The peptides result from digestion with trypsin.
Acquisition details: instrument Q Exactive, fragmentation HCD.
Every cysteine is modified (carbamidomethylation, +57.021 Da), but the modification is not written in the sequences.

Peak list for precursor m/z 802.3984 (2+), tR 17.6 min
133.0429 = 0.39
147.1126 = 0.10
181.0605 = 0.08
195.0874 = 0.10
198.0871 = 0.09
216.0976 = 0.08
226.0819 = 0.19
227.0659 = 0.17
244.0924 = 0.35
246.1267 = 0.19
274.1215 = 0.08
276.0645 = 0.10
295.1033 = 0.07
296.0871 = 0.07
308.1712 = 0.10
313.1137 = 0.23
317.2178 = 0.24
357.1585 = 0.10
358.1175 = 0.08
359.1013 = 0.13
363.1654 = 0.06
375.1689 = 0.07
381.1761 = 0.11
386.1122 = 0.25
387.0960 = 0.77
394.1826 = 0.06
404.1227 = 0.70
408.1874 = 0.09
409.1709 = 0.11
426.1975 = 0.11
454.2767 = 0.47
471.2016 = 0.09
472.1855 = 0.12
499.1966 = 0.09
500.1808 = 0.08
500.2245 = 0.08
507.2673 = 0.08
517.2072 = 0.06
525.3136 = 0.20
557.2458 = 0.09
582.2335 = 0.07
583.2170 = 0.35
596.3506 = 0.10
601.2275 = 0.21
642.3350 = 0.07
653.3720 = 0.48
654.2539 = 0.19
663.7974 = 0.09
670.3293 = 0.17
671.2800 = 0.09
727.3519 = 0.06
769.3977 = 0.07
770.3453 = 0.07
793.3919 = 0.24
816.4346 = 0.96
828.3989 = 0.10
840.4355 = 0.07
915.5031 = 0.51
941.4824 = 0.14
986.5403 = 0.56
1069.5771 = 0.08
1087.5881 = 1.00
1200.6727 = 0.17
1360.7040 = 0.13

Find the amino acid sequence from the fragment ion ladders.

The precursor, m/z 802.3984 with charge state 2+, has neutral mass 1602.782 Da.

With water plus a proton (19.018) as the starting point, the y ladder from the C-terminus reads:
y1 147.1126: +128.0948 = K
y3 317.2178: +170.1052 = a mass that would fit A + V, or G + L/I
y4 454.2767: +137.0589 = H
y5 525.3136: +71.0369 = A
y6 596.3506: +71.0370 = A
y7 653.3720: +57.0214 = G
y8 816.4346: +163.0626 = Y
y9 915.5031: +99.0685 = V
y10 986.5403: +71.0372 = A
y11 1087.5881: +101.0478 = T
y12 1200.6727: +113.0846 = L/I
y13 1360.7040: +160.0313 = C(+57.02)
Remaining mass between the last y ion and MH+: 243.09 = a mass that would fit D + Q, or E + N, or G + W

b series read N-terminus first; origin at a proton (1.007):
b2 244.0924: +243.0851 = a mass that would fit D + Q, or E + N, or G + W
b3 404.1227: +160.0303 = C(+57.02)
b4 517.2072: +113.0845 = L/I

Combined: [243.0851]CLTAVYGAAH[170.1052]K. These steps give only the mass of each gap. Each L may be isoleucine.

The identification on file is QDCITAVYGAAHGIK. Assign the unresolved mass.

The gap of 243.0851 is QD, calculated 243.086.
The gap of 170.1052 is GI, calculated 170.106.
Calculated mass 1602.782 Da; observed 1602.782 Da.

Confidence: 99%
Ion assignments:
133.0429	Imm-C(cam)
147.1126	y1
195.0874	internal-HG
216.0976	a2
226.0819	b2-H2O
227.0659	b2-NH3
244.0924	b2
246.1267	internal-CI-CO
274.1215	internal-CI
276.0645	internal-DC
308.1712	internal-HGI
317.2178	y3
357.1585	internal-CIT-H2O
363.1654	internal-YGAA
375.1689	internal-CIT
386.1122	b3-H2O
387.0960	b3-NH3
404.1227	b3
454.2767	y4
499.1966	b4-H2O
500.1808	b4-NH3
517.2072	b4
525.3136	y5
596.3506	y6
601.2275	b5-NH3
653.3720	y7
663.7974	b13-H2O++
671.2800	b6-H2O
770.3453	b7-H2O
793.3919	parent-H2O++
816.4346	y8
915.5031	y9
986.5403	y10
1069.5771	y11-H2O
1087.5881	y11
1200.6727	y12
1360.7040	y13